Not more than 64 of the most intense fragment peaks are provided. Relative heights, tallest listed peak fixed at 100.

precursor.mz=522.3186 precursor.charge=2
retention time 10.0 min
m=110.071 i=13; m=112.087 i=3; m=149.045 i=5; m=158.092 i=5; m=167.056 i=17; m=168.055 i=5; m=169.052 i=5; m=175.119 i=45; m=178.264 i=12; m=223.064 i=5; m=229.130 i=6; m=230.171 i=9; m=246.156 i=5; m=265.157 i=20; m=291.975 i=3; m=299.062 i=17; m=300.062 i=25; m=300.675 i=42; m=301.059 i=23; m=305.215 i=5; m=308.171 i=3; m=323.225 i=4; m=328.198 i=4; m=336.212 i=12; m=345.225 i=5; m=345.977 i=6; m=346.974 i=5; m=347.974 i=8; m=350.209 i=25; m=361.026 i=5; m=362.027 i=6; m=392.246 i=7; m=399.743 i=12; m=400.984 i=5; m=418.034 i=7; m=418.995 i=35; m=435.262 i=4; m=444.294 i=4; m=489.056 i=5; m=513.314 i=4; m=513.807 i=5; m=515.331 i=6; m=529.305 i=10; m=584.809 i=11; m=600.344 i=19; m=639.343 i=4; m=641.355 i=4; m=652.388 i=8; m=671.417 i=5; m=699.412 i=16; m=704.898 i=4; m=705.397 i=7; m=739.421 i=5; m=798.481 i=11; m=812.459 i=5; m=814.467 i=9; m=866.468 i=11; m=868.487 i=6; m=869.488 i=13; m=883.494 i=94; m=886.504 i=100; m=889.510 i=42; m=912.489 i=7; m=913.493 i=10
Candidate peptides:
- [TMTpro]-SHAVVAR: 0.99
Modified residues: a TMTpro tag on the N-terminus
Chemical formula: C39[13C]7H79N13[15N]2O12
Precursor error: +1.8 ppm
Bonds covered: 6 of 6
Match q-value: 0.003
Specificity: one end was not made by the enzyme
Residues the ladder does not order: none
Ion assignments: 175.119 = y1+; 350.209 = b4++; 600.344 = b3+; 699.412 = b4+; 110.071 = immonium H; 399.743 = b5++; 798.481 = b5+; 529.305 = b2+; 652.388 = y6+; 392.246 = b1+; 229.130 = y2-NH3+; 515.331 = y5+; 158.092 = y1-NH3+; 345.225 = y3+; 305.215 = intact tag; 246.156 = y2+; 671.417 = a4+; 513.807 = precursor-NH3++; 328.198 = y3-NH3+; 435.262 = b6++; 513.314 = precursor-H2O++; 444.294 = y4+; 112.087 = immonium R-NH3; 308.171 = int(HAV)

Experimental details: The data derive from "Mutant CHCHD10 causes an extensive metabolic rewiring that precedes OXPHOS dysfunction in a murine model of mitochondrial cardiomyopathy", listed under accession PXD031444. Derived from Mus musculus. Recorded for this sample: material: heart. For digestion, trypsin was used. Measured on Orbitrap Fusion Lumos (HCD).